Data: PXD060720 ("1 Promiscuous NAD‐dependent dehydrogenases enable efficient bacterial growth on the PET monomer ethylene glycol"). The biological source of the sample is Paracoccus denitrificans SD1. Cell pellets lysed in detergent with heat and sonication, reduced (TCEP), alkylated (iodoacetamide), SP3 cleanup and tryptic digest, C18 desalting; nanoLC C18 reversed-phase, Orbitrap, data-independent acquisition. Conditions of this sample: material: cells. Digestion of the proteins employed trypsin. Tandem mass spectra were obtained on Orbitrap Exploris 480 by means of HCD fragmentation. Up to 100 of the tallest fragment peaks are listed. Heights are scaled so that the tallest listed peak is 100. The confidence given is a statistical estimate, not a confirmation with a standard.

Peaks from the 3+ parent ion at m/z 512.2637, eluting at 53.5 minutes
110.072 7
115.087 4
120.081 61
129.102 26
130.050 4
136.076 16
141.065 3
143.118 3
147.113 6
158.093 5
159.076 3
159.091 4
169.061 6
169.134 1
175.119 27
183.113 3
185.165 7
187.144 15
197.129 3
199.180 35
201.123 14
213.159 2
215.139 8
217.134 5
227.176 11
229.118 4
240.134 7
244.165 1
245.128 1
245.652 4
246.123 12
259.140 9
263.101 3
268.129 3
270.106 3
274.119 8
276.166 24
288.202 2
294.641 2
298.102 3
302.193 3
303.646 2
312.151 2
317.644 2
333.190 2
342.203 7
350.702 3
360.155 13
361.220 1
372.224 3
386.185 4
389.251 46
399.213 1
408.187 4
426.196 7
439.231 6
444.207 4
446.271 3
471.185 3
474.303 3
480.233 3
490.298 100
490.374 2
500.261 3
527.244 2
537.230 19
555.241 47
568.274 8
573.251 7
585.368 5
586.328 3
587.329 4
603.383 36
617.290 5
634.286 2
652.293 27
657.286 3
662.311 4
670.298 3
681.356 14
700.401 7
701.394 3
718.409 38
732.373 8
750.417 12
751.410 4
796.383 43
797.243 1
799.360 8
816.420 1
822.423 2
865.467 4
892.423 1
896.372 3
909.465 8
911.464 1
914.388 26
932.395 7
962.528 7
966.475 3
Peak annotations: 175.119: y1, 276.166: y2, 389.251: y3, 490.298: y4, 245.652: y4²⁺, 603.383: y5, 302.193: y5²⁺, 718.409: y6, 865.467: y7, 962.528: y8, 444.207: b4, 573.251: b5, 670.298: b6, 932.395: b8, 158.093: y1-NH3, 259.140: y2-NH3, 372.224: y3-NH3, 585.368: y5-H2O, 700.401: y6-H2O, 350.702: y6-H2O²⁺, 169.061: b2-H2O, 298.102: b3-H2O, 426.196: b4-H2O, 555.241: b5-H2O, 652.293: b6-H2O, 799.360: b7-H2O, 914.388: b8-H2O, 159.076: a2, 187.144: internal LT-CO, 197.129: internal LT-H2O, 201.123: internal DL-CO, 215.139: internal LT, 217.134: internal PF-CO, 229.118: internal DL, 245.128: internal PF, 263.101: internal FD, 360.155: internal PFD, 120.081: Imm-F
Possible peptides:
1. EGEKEPFDLTITR (99%)
Chemical formula: C67H107N17O24
Calculated mass: 1533.7675 Da
Bond coverage: 9 of 12
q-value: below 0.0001
Protein's organism: Paracoccus denitrificans
Stretches of unproven order: E1-K4
Probably mixed in: LLDLETYR, charge 2, m/z 511.78; its peaks: 227.176: b2, 342.203: b3, 439.231: y3, 568.274: y4, 681.356: y5, 796.383: y6, 909.465: y7